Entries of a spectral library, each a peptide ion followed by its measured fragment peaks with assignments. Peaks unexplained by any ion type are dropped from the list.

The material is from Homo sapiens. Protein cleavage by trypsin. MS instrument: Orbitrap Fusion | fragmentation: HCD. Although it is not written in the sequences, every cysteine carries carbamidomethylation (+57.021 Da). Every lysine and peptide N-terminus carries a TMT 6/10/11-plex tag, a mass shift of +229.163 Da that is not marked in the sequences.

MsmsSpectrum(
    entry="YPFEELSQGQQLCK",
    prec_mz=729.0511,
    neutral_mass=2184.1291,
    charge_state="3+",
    mass_to_charge=np.array([1008.528,895.438,867.445,777.446,766.395,760.423,649.387,637.353,536.305,393.232,376.274,230.169,120.080]),
    h=np.array([262,965,174,260,481,185,554,304,999,481,517,712,191]),
    assignment=["b6","b5","a5","y4","b4","y4-NH3","y3","b3","y2","b1","y1","tag ion","imm F"]
)
Chance of being right: 99%